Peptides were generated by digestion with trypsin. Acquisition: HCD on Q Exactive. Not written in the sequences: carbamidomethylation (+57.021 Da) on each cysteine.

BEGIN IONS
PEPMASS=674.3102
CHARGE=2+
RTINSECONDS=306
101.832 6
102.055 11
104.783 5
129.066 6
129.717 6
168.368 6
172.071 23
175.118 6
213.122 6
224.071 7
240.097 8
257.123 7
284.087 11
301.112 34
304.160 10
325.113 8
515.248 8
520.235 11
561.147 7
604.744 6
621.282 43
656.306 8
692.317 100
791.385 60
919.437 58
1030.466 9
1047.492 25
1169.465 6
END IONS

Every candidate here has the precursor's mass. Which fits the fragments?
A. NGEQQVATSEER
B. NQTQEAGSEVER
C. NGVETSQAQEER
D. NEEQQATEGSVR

The answer is A, NGEQQVATSEER.

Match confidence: high
Assigned peaks: 692.32 = y(6), 791.39 = y(7), 919.44 = y(8), 621.28 = y(5), 301.11 = b(3), 1047.49 = y(9), 172.07 = b(2), 284.09 = b(3)-NH3, 102.06 = imm E, 520.24 = y(4), 304.16 = y(2), 1030.47 = y(9)-NH3, 515.25 = y(9)-H2O++, 257.12 = int QQ, 175.12 = y(1)